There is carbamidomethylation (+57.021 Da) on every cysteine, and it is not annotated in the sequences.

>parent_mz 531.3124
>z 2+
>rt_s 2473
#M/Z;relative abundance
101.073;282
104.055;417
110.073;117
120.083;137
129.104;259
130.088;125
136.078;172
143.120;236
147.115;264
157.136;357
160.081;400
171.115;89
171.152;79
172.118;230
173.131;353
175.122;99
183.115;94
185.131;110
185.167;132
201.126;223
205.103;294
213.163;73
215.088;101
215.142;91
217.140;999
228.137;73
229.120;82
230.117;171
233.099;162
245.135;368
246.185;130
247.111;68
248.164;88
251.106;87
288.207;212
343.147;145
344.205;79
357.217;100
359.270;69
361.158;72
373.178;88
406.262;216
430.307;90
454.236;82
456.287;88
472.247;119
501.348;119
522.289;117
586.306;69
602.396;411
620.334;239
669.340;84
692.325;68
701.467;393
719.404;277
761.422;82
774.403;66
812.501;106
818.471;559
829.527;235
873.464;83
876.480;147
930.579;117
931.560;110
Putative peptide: MTQVTAALVK, high
Theoretical neutral mass: 1060.5951 Da
Share of listed intensity explained: 35%
Cleavages seen: 9 of 9
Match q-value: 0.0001
Protein match: Elongation factor Ts (tsf, A0AAW9JZS4)
Organism: Carnobacterium maltaromaticum
Residues whose order the peaks leave open: none
Peak assignments: 101.073 (imm(Q)), 104.055 (imm(M)), 129.104 (y1-H2O), 130.088 (y1-NH3), 147.115 (y1), 205.103 (a2), 215.088 (b2-H2O), 233.099 (b2), 246.185 (y2), 343.147 (b3-H2O), 357.217 (internal-TAAL), 359.270 (y3), 361.158 (b3), 406.262 (y8-H2O²⁺), 430.307 (y4), 501.348 (y5), 602.396 (y6), 701.467 (y7), 812.501 (y8-NH3), 829.527 (y8), 930.579 (y9)

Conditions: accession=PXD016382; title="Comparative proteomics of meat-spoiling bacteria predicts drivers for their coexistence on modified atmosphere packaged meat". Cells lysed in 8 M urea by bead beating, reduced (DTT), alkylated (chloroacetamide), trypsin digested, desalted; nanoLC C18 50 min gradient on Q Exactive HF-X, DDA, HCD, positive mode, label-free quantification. The digest was prepared with trypsin. Spectra from Q Exactive HF-X, fragmentation method HCD.